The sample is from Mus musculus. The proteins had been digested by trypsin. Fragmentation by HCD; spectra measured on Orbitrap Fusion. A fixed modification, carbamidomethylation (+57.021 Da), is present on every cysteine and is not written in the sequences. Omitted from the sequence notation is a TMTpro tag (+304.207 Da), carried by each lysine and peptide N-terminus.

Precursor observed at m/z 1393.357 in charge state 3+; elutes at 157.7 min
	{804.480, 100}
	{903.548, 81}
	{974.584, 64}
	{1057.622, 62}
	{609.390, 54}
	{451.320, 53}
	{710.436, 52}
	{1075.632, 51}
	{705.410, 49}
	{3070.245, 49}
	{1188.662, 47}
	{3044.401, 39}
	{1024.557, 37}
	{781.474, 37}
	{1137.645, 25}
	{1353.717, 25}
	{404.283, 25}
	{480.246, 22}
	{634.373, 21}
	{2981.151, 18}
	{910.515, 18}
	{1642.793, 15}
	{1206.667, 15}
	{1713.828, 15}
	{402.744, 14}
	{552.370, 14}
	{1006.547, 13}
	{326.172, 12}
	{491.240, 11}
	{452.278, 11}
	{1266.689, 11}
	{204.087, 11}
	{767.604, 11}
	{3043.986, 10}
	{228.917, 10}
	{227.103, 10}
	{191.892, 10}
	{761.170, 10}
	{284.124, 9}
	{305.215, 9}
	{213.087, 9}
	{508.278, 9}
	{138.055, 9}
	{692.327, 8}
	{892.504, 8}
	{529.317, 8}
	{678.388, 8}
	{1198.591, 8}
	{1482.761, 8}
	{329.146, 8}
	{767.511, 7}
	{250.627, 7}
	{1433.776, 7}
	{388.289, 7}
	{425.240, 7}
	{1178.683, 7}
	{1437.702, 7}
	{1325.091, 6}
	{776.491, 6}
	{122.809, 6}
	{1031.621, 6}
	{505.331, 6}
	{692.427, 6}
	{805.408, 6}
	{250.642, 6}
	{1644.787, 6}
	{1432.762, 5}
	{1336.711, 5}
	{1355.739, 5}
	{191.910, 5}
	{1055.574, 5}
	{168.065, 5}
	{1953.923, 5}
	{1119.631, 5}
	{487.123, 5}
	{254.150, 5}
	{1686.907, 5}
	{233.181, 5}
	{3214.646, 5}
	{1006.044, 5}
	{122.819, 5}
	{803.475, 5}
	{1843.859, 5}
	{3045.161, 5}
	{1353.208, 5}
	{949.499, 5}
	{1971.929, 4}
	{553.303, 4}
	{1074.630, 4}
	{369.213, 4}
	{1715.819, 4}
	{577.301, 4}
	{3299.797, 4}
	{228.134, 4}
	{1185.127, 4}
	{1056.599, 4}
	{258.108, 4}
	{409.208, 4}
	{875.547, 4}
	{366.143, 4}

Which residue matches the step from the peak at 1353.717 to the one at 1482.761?
A gap of 129.044 fits glutamate (E), residue mass 129.043.

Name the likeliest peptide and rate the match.
VTEAVVATMPEGLT(+79.97)PDLVQEACESELNEATGTK
Chance of being right: 99%

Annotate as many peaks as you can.
213.087 int. PD, 227.103 int. PE, 228.134 int. VQ, 258.108 int. QE, 284.124 int. PEG, 305.215 cleaved tag, 326.172 int. PDL, 329.146 int. QEA, 404.283 b1, 425.240 int. PDLV, 451.320 y1, 505.331 b2, 552.370 y2, 609.390 y3, 634.373 b3, 692.427 y4-H2O, 705.410 b4, 710.436 y4, 781.474 y5, 804.480 b5, 875.547 a6, 892.504 y6-H2O, 903.548 b6, 910.515 y6, 974.584 b7, 1006.547 y7-H2O, 1024.557 y7, 1057.622 b8-H2O, 1075.632 b8, 1119.631 y8-H2O, 1137.645 y8, 1178.683 a9, 1188.662 b9-H2O, 1206.667 b9, 1266.689 y9, 1353.717 y10, 1432.762 b11, 1433.776 b11 isotope, 1437.702 y24-H3PO4^2, 1482.761 y11, 1642.793 y12, 1713.828 y13

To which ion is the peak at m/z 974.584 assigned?
m/z 974.584, ion b7, the first 7 residues (VTEAVVA), charge 1+.

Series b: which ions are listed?
b1, b2, b3, b4, b5, b6, b7, b8, b9 and b11.

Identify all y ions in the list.
y1, y2, y3, y4, y5, y6, y7, y8, y9, y10, y11, y12 and y13.

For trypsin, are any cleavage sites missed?
No site was missed.